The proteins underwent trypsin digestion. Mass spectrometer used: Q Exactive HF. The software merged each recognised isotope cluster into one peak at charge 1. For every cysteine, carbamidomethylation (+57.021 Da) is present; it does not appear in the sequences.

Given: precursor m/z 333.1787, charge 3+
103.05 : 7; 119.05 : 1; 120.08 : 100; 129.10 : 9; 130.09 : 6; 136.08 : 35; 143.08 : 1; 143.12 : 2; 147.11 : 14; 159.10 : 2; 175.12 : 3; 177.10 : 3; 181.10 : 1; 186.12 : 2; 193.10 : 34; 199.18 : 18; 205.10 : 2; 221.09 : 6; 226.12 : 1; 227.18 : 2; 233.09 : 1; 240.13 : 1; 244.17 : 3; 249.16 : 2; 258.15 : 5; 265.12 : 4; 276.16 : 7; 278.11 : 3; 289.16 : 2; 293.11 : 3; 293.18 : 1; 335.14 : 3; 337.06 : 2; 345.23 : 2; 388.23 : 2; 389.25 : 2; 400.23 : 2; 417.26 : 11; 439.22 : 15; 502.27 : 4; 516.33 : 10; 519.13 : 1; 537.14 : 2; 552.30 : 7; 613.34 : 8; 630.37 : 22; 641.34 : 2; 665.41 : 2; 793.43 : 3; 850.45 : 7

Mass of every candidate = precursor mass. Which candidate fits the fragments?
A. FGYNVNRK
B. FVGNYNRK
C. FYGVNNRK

Answer: A
The number of matched b and y ions is 7 for A, 3 for B and 4 for C.

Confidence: 99%
Fragment annotation: F immonium 120.08; y1-H2O 129.10; y1-NH3 130.09; Y immonium 136.08; y1 147.11; a2 177.10; int. GY-CO 193.10; b2 205.10; int. GY 221.09; int. YN 278.11; int. GYN 335.14; y3-NH3 400.23; y3 417.26; y4 516.33; y5-NH3 613.34; y5 630.37; y6 793.43; y7 850.45